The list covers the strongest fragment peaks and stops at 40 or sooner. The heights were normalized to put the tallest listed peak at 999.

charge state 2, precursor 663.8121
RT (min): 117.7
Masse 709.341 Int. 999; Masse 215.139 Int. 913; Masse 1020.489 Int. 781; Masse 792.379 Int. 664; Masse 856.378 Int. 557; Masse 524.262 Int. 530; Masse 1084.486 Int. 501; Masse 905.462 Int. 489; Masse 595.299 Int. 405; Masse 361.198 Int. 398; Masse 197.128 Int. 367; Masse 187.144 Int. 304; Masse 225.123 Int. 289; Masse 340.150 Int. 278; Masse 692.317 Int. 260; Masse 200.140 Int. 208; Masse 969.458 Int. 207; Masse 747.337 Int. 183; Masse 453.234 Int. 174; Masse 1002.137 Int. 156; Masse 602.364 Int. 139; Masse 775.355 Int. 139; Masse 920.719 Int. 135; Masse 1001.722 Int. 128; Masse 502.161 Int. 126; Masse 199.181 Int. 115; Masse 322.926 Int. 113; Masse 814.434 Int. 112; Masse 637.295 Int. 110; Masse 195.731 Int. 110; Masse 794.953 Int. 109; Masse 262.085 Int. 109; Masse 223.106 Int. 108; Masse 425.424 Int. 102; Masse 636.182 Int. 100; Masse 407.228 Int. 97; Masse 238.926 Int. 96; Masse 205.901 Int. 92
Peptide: ELDLM(ox)NAYWR [near certain, 99%]
Modified residues: oxidation on M5
Monoisotopic mass: 1325.6074 Da
Precursor mass error: +1.7 ppm
Intensity explained: 71%
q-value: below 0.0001
Protein: Probable phosphoketolase (CT1524, Q8KCA0)
Residues: 12-21
Species: Chlorobaculum tepidum
Residues whose order the peaks leave open: E1-L2, W9-R10
Ion assignments:
* 215.139 = a2
* 225.123 = b2-H2O
* 262.085 = internal M(ox)N
* 340.150 = b3-H2O
* 361.198 = y2
* 453.234 = b4-H2O
* 524.262 = y3
* 595.299 = y4
* 692.317 = y5-NH3
* 709.341 = y5
* 792.379 = y6-CH4SO
* 856.378 = y6
* 905.462 = y7-CH4SO
* 969.458 = y7
* 1020.489 = y8-CH4SO
* 1084.486 = y8

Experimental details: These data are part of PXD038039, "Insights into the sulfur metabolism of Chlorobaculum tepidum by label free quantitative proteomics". Species of origin: Chlorobaculum tepidum TLS. Sample conditions: material: whole cell lysate; time: 40 hours post incubation. The protease here was trypsin. Fragmentation = HCD.